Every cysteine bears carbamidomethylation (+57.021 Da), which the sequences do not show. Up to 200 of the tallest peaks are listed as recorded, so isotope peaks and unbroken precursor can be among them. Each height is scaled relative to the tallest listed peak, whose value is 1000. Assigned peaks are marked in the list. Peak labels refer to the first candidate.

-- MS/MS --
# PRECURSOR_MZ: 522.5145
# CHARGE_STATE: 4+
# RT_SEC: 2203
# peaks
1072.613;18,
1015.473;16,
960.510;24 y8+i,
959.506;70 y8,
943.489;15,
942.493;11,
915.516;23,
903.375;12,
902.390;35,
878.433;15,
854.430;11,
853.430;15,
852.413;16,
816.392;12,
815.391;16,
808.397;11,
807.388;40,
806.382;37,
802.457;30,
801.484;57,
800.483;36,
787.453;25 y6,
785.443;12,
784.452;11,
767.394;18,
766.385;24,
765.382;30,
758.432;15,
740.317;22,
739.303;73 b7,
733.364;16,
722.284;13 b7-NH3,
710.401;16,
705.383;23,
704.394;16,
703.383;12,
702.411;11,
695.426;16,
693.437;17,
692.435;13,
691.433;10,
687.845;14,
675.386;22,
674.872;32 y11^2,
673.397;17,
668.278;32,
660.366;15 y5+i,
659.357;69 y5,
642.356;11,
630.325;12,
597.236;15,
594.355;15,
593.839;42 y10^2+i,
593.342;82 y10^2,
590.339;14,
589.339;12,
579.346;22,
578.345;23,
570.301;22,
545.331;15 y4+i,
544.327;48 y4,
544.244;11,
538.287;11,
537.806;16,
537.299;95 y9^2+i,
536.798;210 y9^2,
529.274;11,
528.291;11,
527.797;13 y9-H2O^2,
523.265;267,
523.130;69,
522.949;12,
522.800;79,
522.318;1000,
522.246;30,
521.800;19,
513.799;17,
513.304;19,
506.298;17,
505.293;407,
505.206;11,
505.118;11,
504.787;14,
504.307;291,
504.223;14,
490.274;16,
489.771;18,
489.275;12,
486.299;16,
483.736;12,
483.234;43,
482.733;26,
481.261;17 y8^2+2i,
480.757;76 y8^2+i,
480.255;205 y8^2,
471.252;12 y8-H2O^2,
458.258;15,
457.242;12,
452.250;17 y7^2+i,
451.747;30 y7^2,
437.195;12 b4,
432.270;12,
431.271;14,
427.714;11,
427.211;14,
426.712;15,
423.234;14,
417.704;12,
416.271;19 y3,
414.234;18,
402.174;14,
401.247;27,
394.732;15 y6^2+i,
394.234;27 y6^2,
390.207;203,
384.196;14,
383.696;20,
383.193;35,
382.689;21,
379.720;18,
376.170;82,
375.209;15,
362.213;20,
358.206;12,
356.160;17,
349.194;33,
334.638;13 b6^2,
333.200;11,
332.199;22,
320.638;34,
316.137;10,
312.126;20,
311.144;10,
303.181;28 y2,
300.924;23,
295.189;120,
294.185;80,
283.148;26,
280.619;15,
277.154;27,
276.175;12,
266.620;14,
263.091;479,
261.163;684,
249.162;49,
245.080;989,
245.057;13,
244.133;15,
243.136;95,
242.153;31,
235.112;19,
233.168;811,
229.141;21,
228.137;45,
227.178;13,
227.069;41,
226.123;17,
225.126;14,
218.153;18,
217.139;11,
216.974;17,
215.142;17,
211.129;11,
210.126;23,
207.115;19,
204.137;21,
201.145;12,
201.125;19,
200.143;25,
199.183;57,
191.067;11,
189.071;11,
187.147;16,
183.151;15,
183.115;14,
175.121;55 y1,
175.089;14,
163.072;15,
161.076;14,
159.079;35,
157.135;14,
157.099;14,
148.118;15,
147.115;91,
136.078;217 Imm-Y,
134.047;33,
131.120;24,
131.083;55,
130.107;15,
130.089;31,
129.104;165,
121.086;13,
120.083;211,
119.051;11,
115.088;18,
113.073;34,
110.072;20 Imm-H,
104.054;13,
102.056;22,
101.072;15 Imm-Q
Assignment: ANHNCAAYLIGDKDQIQR 0.99
Modifications: only the fixed ones; Precursor mass error: +13.1 ppm; Explained intensity: 15%; Bond coverage: 13 of 17; From protein: YigZ family protein (RAK27_08940, A0AAW9K1X8)

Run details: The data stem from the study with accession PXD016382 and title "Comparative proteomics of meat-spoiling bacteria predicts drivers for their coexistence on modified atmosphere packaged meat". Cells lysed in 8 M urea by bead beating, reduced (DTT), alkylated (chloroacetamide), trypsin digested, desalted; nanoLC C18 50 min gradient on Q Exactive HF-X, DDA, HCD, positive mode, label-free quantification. Conditions of this sample: material: bacterial cells; medium: meat simulation medium; time: exponential growth phase. The proteins had been digested by trypsin. Acquired on Q Exactive HF-X with HCD.